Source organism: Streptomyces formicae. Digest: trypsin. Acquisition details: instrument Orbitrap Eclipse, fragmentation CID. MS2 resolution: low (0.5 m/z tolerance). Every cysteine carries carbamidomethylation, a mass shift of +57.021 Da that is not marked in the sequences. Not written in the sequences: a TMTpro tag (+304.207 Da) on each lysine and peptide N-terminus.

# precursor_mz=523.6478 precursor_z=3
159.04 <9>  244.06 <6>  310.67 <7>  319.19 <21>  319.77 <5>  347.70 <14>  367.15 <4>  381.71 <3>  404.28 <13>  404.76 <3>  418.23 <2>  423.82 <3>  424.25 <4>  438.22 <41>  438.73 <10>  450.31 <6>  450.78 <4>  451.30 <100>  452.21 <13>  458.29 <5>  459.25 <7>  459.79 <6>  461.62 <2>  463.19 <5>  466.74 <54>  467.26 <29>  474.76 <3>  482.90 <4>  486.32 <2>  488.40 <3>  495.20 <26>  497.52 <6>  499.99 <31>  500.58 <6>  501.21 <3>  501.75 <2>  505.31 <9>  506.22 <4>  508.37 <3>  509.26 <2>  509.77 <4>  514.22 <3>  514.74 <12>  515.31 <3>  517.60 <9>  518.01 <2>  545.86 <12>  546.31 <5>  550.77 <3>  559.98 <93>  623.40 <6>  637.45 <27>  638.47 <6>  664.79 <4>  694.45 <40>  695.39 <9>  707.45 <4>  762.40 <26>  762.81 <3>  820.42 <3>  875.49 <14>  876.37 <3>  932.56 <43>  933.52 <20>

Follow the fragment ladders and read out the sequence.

A neutral mass of 1567.922 Da follows from the precursor at m/z 523.6478 with charge 3+.

For the y series, read from the C-terminus and start from water plus a proton (19.018):
y1 451.30: +432.28 = K(+304.21)
y2 637.45: +186.15 = W
y3 694.45: +57.00 = G
Delta (MH+ - last y): 874.48 = unidentified residues

From the N-terminus, the b series, with one proton (1.007) as its origin:
b1 418.23: +417.22 = L/I with the terminal +304.21
b(n) 762.40: +344.17 = unidentified residues
b(n) 875.49: +113.09 = L/I
b(n) 932.56: +57.07 = G
Subtract the last b ion from the whole peptide (MH+, less water): 618.36 = possibly K(+304.21) + W

These singly charged ions give only part of the sequence: L(344.17 Da)LGWK. Leu and Ile weigh the same, so both are written L.

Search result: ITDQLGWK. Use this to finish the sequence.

TDQ weighs 344.133, for the gap of 344.17.
The peptide's calculated mass is 1567.922 Da.

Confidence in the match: 99%
What each peak is:
159.04 → imm(W)
319.19 → y2^2+
347.70 → y3^2+
381.71 → b4^2+
404.28 → y4^2+
418.23 → b1
438.22 → b5^2+
451.30 → y1
452.21 → y1 13C
466.74 → b6^2+
559.98 → b7^2+
637.45 → y2
638.47 → y2 13C
694.45 → y3
695.39 → y3 13C
762.40 → b4
875.49 → b5
876.37 → b5 13C
932.56 → b6
933.52 → b6 13C